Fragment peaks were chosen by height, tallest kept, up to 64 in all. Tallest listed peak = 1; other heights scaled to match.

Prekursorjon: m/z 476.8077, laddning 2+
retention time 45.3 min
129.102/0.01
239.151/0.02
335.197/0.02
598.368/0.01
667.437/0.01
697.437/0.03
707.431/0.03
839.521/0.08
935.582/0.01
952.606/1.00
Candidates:
1. LRAAVRPGL [0.90]
Theoretical neutral mass: 951.5978 Da
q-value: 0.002
From protein: Putative GTP-binding protein 6 (GTPBP6, O43824)
Residues: 4-12
Precursor neutral mass: 951.601 Da
Fragment annotation:
129.102/0.01 <?>
239.151/0.02 <?>
335.197/0.02 <?>
598.368/0.01 <?>
667.437/0.01 <b6>
697.437/0.03 <?>
707.431/0.03 <?>
839.521/0.08 <y8>
935.582/0.01 <?>
952.606/1.00 <precursor>

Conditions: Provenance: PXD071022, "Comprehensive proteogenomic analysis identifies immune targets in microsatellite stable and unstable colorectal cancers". The sample was prepared from Homo sapiens. Conditions of this sample: material: primary tumor tissue (colon); clinical group: colorectal adenocarcinoma; extract: HLA class I peptides (W6/32 immunoprecipitation). There was no protease digestion in this experiment. MS used: Orbitrap Ascend.